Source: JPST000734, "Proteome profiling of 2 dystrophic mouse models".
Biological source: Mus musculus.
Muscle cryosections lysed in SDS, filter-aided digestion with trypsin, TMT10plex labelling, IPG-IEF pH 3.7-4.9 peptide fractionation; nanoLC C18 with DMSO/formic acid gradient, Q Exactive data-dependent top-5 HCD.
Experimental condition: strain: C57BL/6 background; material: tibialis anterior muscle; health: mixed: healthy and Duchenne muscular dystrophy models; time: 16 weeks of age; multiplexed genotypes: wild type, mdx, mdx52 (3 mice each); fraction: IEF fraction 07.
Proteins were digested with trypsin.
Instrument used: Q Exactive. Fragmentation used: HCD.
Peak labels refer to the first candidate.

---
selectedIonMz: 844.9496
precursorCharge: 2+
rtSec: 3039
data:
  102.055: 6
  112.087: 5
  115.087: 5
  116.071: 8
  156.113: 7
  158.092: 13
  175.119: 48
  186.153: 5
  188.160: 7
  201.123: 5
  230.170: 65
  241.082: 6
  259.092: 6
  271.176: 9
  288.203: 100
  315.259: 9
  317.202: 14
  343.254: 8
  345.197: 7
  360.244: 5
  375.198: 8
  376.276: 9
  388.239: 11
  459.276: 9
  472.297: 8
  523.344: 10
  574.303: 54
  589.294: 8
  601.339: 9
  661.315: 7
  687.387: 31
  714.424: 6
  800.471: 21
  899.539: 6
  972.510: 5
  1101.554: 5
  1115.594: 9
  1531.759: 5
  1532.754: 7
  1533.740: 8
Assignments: 175.12 (y1+ +R), 288.20 (y2+ +L), 661.32 (y5+ +EED), 1115.59 (y9+), 317.20 (b1+ +(+229.16)-S), 388.24 (b2+ +A), 459.28 (b3+ +A), 574.30 (b4+ +N(+0.98)), 687.39 (b5+ +L), 800.47 (b6+ +I), 899.54 (b7+ +V), 158.09 (y1-NH3+), 271.18 (y2-NH3+), 360.24 (a2+), 241.08 (int(EE-H2O)), 259.09 (int(EE)), 102.06 (imm. E), 112.09 (imm. R-NH3), 230.17 (cleaved tag)
Proposed peptides:
1) (+229.16)-SAAN(+0.98)LIVEEEDLR, probability 0.99
Elemental formula: C69[13C]4H122N17[15N]O27; Precursor error: +0.9 ppm; Bonds covered: 10 of 12; Source protein: Titin (Ttn, A2ASS6); Order not shown by the fragments: E9-D11